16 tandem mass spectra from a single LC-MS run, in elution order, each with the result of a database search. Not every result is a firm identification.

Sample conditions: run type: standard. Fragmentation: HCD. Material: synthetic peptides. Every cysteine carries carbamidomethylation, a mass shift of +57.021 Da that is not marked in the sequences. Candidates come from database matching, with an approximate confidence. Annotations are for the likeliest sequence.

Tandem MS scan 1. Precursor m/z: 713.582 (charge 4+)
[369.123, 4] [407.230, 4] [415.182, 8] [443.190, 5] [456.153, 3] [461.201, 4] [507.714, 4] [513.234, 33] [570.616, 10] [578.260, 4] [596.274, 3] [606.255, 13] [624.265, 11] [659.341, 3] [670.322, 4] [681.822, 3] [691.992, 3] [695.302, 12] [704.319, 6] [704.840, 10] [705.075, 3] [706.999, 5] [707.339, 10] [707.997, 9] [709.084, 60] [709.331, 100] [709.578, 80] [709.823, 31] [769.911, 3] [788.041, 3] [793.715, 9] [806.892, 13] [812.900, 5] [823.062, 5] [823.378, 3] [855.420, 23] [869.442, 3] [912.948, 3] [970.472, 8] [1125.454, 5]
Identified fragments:
369.123: b(3)-NH3
407.230: y(3)
456.153: b(4)-NH3
507.714: b(8)²⁺
570.616: y(15)³⁺
670.322: y(11)-H2O²⁺
704.319: b(12)²⁺
709.084: precursor-H2O⁴⁺
709.331: precursor-NH3⁴⁺
709.578: precursor-NH3⁴⁺ iso1
709.823: precursor-NH3⁴⁺ iso2
793.715: y(20)³⁺
806.892: y(14)²⁺
855.420: y(15)²⁺
1125.454: b(9)-NH3
Rank 1: QPCSPQRCQPPASCSPHENILPYK
P(correct): 90%

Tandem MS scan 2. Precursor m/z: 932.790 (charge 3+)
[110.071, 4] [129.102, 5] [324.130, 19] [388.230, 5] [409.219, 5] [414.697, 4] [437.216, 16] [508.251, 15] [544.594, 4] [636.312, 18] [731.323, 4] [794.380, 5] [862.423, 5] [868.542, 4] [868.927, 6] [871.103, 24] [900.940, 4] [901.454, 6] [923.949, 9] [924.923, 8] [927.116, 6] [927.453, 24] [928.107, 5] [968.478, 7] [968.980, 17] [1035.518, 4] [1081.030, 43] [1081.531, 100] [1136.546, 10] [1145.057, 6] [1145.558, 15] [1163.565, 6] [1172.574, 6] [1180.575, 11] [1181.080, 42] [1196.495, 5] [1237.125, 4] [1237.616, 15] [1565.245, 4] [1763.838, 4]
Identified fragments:
110.071: imm H
324.130: b(3)
409.219: a(4)
437.216: b(4)
508.251: b(5)
636.312: b(6)
927.116: precursor-NH3³⁺
968.478: y(16)²⁺
968.980: y(16)²⁺ iso1
1081.030: y(18)²⁺
1081.531: y(18)²⁺ iso1
1136.546: y(19)-NH3²⁺
1145.057: y(19)²⁺
1145.558: y(19)²⁺ iso1
1180.575: y(20)²⁺
1237.125: y(21)²⁺
Rank 1: ADHLAQPQPQGHLAPVLRCGECWR
P(correct): 60%

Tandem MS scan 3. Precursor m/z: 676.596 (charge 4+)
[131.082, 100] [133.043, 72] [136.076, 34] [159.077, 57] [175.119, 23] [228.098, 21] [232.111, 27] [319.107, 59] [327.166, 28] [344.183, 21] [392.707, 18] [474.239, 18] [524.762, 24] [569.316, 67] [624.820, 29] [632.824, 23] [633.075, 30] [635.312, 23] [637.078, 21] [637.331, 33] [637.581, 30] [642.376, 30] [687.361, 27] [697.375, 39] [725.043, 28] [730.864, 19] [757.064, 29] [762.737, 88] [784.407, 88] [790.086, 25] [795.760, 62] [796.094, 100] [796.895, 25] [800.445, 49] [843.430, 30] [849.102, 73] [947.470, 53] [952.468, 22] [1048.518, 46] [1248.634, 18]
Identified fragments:
131.082: a(2)
133.043: imm C(cam)
136.076: imm Y
159.077: b(2)
175.119: y(1)
319.107: b(3)
344.183: b(6)²⁺
392.707: y(7)²⁺
474.239: y(8)²⁺
524.762: y(9)²⁺
569.316: y(5)
624.820: y(11)²⁺
635.312: y(17)³⁺
637.078: y(22)⁴⁺
637.331: y(22)⁴⁺ iso1
637.581: y(22)⁴⁺ iso2
687.361: b(6)
697.375: y(6)
725.043: y(19)³⁺
730.864: y(13)-NH3²⁺
762.737: y(20)³⁺
784.407: y(7)
795.760: y(21)³⁺
796.094: y(21)³⁺ iso1
800.445: b(7)
849.102: y(22)³⁺
947.470: y(8)
952.468: y(17)²⁺
1048.518: y(9)
1248.634: y(11)
Rank 1: SACVLRIPSQNQTSLTYSQGSLHR
P(correct): 99%

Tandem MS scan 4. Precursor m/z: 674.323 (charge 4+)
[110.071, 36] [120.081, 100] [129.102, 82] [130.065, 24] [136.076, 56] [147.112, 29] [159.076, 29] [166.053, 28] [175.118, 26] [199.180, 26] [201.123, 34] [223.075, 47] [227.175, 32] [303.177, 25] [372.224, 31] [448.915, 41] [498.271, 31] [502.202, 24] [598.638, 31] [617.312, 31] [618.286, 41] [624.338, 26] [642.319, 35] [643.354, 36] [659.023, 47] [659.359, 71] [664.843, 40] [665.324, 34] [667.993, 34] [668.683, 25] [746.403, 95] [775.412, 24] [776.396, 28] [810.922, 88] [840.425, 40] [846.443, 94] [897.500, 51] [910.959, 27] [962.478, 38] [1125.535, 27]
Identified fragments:
120.081: imm F
175.118: y(1)
303.177: y(3)
448.915: y(12)³⁺
624.338: y(11)²⁺
643.354: y(6)
746.403: y(13)²⁺
810.922: y(14)²⁺
846.443: y(15)²⁺
910.959: y(16)²⁺
Rank 1: QEQSSAENEAEFPFTDLKPKDAGR
P(correct): 90%

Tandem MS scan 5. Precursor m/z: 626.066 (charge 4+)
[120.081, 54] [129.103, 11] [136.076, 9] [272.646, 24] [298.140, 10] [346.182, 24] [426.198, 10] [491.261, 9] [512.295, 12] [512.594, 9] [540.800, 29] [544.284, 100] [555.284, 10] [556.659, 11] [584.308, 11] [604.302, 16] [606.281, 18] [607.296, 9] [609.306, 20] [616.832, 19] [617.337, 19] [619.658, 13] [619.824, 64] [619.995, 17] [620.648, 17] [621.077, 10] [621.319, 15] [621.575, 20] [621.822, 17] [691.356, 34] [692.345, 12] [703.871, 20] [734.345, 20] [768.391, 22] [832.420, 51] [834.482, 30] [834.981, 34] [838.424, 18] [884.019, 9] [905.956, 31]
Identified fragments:
120.081: b(3)-H2O²⁺
272.646: y(5)²⁺
298.140: int. PAE
346.182: y(6)²⁺
426.198: int. PAEQ
491.261: b(11)²⁺
512.594: b(16)³⁺
544.284: y(5)
555.284: b(17)³⁺
584.308: b(12)²⁺
604.302: b(18)³⁺
619.824: b(13)²⁺
691.356: y(6)
703.871: b(15)²⁺
768.391: b(16)²⁺
832.420: b(17)²⁺
838.424: y(7)
905.956: b(18)²⁺
Rank 1: GKARPAGNTGAWAPAEQFFPASNR
P(correct): 90%

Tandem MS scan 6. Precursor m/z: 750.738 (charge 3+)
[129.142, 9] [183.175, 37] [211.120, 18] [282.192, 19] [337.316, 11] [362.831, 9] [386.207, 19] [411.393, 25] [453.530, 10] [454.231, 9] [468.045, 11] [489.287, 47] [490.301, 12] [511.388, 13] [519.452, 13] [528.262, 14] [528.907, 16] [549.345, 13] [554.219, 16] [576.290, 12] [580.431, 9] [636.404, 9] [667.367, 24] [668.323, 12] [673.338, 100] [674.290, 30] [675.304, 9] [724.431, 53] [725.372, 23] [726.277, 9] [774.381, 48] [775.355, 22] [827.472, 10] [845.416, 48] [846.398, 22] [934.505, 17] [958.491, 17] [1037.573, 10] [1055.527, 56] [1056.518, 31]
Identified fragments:
386.207: b(4)
576.290: y(6)
667.367: b(7)
1037.573: y(11)-H2O
Rank 1: KDAAPALGPLSSSPLATPSPSGTK
P(correct): 60%

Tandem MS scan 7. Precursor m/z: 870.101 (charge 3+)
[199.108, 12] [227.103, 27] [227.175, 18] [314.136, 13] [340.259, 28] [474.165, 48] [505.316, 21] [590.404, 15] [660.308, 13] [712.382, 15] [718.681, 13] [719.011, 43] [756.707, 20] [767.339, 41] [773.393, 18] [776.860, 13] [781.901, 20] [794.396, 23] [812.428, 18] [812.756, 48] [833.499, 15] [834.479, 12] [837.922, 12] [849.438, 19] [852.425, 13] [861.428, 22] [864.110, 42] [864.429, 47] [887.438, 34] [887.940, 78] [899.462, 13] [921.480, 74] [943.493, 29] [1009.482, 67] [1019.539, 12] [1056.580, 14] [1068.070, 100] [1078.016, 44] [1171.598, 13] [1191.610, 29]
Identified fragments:
199.108: a(2)
227.103: b(2)
227.175: int. II
314.136: b(3)
474.165: b(4)
660.308: y(5)
767.339: b(7)
773.393: y(6)
776.860: b(15)²⁺
864.429: precursor-NH3³⁺
921.480: y(17)²⁺
943.493: y(8)
1019.539: y(19)²⁺
1056.580: y(9)
1068.070: y(20)²⁺
1171.598: y(10)
1191.610: y(22)²⁺
Rank 1: PESCPPVPGGSMKLDIGIINENQR
P(correct): 90%

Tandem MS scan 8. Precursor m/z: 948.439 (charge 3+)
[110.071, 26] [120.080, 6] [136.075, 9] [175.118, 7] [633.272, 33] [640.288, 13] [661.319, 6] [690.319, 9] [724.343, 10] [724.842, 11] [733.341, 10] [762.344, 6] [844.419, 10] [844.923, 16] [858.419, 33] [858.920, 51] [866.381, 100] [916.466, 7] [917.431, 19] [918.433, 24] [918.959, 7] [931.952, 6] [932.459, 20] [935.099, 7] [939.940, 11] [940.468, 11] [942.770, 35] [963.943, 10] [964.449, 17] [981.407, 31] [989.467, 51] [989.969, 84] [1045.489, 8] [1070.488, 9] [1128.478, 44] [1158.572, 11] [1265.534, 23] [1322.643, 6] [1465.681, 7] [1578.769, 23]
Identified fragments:
110.071: imm H
120.080: imm F
136.075: imm Y
175.118: y(1)
633.272: y(10)²⁺
640.288: y(5)
661.319: b(11)²⁺
724.343: b(13)-H2O²⁺
724.842: b(13)-H2O²⁺ iso1
733.341: b(13)²⁺
858.419: b(15)²⁺
858.920: b(15)²⁺ iso1
866.381: y(7)
917.431: b(7)
931.952: b(16)²⁺
942.770: precursor-NH3³⁺
963.943: y(17)²⁺
964.449: y(17)²⁺ iso1
981.407: y(8)
989.467: b(17)²⁺
989.969: b(17)²⁺ iso1
1045.489: b(9)
1128.478: y(9)
1158.572: b(10)
1265.534: y(10)
1465.681: b(13)
1578.769: b(14)
Rank 1: FLCQRPDGALYGSLHFDPEACSFR
P(correct): 90%

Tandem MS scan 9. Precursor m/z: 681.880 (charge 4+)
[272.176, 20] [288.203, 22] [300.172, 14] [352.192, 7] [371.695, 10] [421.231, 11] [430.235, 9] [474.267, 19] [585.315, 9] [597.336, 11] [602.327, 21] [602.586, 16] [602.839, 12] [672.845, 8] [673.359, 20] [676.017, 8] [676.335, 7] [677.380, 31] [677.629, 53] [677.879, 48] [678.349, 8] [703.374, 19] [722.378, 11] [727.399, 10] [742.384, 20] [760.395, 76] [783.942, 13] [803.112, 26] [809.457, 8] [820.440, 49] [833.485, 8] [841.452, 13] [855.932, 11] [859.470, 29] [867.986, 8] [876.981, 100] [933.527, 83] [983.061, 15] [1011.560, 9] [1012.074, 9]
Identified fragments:
272.176: a(2)
288.203: y(2)
300.172: b(2)
352.192: y(6)²⁺
371.695: y(7)-H2O²⁺
421.231: y(8)-H2O²⁺
430.235: y(8)²⁺
474.267: y(4)
597.336: int. PEIRT
602.327: y(5)
677.380: precursor-H2O⁴⁺
677.629: precursor-NH3⁴⁺
677.879: precursor-NH3⁴⁺ iso1
678.349: b(11)-NH3²⁺
703.374: y(6)
722.378: b(12)²⁺
742.384: y(7)-H2O
760.395: y(7)
820.440: b(14)²⁺
841.452: y(8)-H2O
859.470: y(8)
876.981: b(15)²⁺
933.527: b(16)²⁺
983.061: b(17)²⁺
1011.560: b(18)²⁺
Rank 1: WLPEIRTHNPQAPVLLVGTQADLR
P(correct): 90%

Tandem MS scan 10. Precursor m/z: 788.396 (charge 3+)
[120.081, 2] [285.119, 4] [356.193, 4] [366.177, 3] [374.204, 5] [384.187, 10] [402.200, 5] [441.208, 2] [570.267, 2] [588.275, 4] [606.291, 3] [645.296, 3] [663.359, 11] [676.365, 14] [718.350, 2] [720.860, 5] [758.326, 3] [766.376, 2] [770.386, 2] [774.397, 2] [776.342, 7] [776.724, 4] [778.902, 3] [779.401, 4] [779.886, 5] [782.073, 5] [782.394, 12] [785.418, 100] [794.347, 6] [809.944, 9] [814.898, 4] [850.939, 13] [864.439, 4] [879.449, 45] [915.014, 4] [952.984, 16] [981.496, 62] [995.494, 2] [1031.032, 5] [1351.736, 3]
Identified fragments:
120.081: imm F
285.119: b(4)-H2O
374.204: a(5)
384.187: b(5)-H2O
402.200: b(5)
441.208: b(6)-H2O
588.275: b(7)-H2O
606.291: b(7)
645.296: b(8)-H2O
663.359: y(13)²⁺
776.342: b(9)-H2O
782.394: precursor-H2O³⁺
785.418: y(15)²⁺
794.347: b(9)
850.939: y(16)²⁺
879.449: y(17)²⁺
952.984: y(18)²⁺
981.496: y(19)²⁺
1031.032: y(20)²⁺
Rank 1: AGSSVGFGMPFPPAQGSVGRGPFR
P(correct): 90%

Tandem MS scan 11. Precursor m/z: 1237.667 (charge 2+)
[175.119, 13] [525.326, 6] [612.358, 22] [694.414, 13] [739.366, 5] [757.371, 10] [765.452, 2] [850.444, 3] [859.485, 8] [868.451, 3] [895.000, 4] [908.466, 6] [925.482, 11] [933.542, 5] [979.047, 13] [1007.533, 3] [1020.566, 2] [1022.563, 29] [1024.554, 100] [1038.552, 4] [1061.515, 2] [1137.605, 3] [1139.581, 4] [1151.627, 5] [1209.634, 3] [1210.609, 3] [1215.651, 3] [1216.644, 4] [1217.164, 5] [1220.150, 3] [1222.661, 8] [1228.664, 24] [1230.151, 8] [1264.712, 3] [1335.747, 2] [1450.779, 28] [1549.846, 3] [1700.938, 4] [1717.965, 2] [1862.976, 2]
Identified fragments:
175.119: y(1)
525.326: y(4)
612.358: y(5)
739.366: b(8)-H2O
757.371: b(8)
859.485: y(16)²⁺
895.000: y(17)²⁺
908.466: y(8)-NH3
925.482: y(8)
979.047: y(19)²⁺
1007.533: y(9)-NH3
1022.563: y(20)²⁺
1024.554: y(9)
1038.552: b(11)
1137.605: y(22)²⁺
1139.581: y(10)
1151.627: b(12)
1210.609: y(11)
1228.664: precursor-H2O²⁺
1264.712: b(13)
1335.747: b(14)
1450.779: b(15)
1549.846: b(16)
1700.938: y(16)-NH3
1717.965: y(16)
1862.976: b(19)
Rank 1: ISTESPAAPALLLADVPSESPPRR
P(correct): 99%

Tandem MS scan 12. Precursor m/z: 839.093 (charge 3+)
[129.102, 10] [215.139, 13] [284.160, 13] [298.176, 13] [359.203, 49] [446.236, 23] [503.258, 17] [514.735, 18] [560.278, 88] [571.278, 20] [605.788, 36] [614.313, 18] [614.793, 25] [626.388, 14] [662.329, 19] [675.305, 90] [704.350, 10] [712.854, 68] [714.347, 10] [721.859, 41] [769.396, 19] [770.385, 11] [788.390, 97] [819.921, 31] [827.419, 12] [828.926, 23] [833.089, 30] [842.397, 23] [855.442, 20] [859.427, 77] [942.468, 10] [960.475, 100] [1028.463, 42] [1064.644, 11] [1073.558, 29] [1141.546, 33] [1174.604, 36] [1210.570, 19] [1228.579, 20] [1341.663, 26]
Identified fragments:
215.139: int. LT
359.203: y(3)
446.236: y(4)
503.258: y(5)
514.735: b(9)²⁺
560.278: y(6)
571.278: b(10)²⁺
605.788: b(11)-H2O²⁺
614.793: b(11)²⁺
662.329: b(12)-H2O²⁺
675.305: y(7)
712.854: b(13)-H2O²⁺
714.347: b(6)
721.859: b(13)²⁺
769.396: b(14)-H2O²⁺
770.385: y(8)-H2O
788.390: y(8)
819.921: b(15)-H2O²⁺
828.926: b(15)²⁺
833.089: precursor-H2O³⁺
842.397: b(7)
855.442: b(16)-H2O²⁺
859.427: y(9)
942.468: y(10)-H2O
960.475: y(10)
1028.463: b(9)
1073.558: y(11)
1141.546: b(10)
1174.604: y(12)
1210.570: b(11)-H2O
1228.579: b(11)
1341.663: b(12)
Rank 1: ALDREEQGELSLTLTALDGGSPSR
P(correct): 99%

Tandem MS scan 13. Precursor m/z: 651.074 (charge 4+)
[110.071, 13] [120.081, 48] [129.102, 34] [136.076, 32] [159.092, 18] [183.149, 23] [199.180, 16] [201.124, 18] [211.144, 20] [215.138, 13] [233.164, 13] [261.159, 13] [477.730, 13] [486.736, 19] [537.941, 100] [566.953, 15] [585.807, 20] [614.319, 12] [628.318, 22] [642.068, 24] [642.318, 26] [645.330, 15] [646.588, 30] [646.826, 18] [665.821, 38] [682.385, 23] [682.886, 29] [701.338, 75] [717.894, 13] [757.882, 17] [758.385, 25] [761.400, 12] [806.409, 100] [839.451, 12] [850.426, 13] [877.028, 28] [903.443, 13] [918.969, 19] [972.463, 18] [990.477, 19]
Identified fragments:
110.071: imm H
183.149: int. PL-CO
211.144: int. PL
486.736: b(10)-H2O²⁺
537.941: y(14)³⁺
566.953: y(15)³⁺
585.807: y(10)²⁺
628.318: y(5)
665.821: y(11)²⁺
701.338: y(12)²⁺
757.882: y(13)²⁺
758.385: y(13)²⁺ iso1
806.409: y(14)²⁺
903.443: b(9)
990.477: b(10)
Rank 1: EGLKETSGTSPLACLNAMLHTNTR
P(correct): 90%

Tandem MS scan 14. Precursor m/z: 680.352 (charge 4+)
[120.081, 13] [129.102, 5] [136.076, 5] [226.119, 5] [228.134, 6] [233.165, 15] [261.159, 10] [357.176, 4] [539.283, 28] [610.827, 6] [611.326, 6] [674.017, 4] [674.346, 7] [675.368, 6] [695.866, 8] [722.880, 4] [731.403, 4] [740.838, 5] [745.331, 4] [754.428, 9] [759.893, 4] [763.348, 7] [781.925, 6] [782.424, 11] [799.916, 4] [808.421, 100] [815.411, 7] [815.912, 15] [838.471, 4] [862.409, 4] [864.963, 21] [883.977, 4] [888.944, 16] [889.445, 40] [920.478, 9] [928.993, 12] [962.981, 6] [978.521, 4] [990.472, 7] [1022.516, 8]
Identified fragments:
120.081: imm F
129.102: y(1)-H2O
136.076: imm Y
226.119: int. PQ
228.134: int. VQ
233.165: int. FL-CO
261.159: int. FL
357.176: b(4)-H2O
539.283: y(13)³⁺
695.866: y(11)²⁺
745.331: b(8)-H2O
759.893: y(12)²⁺
763.348: b(8)
808.421: y(13)²⁺
862.409: b(9)
864.963: y(14)²⁺
920.478: y(15)-NH3²⁺
928.993: y(15)²⁺
978.521: y(16)²⁺
990.472: b(10)
Rank 1: SSSLTSAEVQLPQFLAQVDNYRHK
P(correct): 90%

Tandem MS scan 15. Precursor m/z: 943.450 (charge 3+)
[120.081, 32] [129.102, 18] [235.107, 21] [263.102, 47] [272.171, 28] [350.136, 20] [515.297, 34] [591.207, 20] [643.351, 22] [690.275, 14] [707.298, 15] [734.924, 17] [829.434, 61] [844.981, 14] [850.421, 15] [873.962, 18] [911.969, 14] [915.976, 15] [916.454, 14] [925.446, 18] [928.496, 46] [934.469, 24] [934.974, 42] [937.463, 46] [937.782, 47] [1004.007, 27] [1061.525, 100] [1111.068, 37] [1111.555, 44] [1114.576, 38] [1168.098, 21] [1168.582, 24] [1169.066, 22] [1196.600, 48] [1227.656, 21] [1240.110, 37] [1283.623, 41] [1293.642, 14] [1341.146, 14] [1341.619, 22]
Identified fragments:
120.081: imm F
235.107: a(2)
263.102: b(2)
272.171: y(2)
350.136: b(3)
515.297: y(5)
591.207: b(6)-NH3
643.351: y(6)
690.275: b(7)-NH3
707.298: b(7)
734.924: y(12)²⁺
829.434: y(7)
873.962: y(14)²⁺
928.496: y(8)
937.463: precursor-H2O³⁺
937.782: precursor-NH3³⁺
1004.007: y(16)²⁺
1061.525: y(17)²⁺
1111.068: y(18)²⁺
1114.576: y(9)
1168.098: y(19)²⁺
1196.600: y(20)²⁺
1227.656: y(10)
1240.110: y(21)²⁺
1283.623: y(22)²⁺
1341.146: y(23)²⁺
Rank 1: FDSSGNVDMEYDLKLWVWQGSVPR
P(correct): 99%

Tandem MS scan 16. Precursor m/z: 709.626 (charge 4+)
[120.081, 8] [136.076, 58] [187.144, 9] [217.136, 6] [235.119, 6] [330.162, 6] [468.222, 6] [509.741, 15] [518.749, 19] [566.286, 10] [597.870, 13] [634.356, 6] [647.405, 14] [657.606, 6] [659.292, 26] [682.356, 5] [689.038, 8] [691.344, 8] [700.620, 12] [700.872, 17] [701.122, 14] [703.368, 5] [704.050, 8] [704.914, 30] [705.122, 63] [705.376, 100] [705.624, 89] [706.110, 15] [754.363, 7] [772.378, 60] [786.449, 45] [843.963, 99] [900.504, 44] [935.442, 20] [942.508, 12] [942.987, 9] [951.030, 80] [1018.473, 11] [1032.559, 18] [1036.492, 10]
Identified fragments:
120.081: imm F
136.076: imm Y
235.119: b(2)
468.222: b(7)²⁺
509.741: b(8)-H2O²⁺
518.749: b(8)²⁺
566.286: b(9)-H2O²⁺
597.870: y(11)²⁺
634.356: y(17)³⁺
647.405: y(12)²⁺
659.292: b(5)
704.914: y(13)²⁺
705.122: precursor-H2O⁴⁺
705.376: precursor-NH3⁴⁺
705.624: precursor-NH3⁴⁺ iso1
754.363: b(6)-H2O
772.378: b(6)
786.449: y(14)²⁺
843.963: y(15)²⁺
900.504: y(16)²⁺
935.442: b(7)
942.508: y(17)-NH3²⁺
951.030: y(17)²⁺
1018.473: b(8)-H2O
1032.559: y(18)²⁺
1036.492: b(8)
Rank 1: HPFYNLYTLDYDVALLELAGPVRR
P(correct): 90%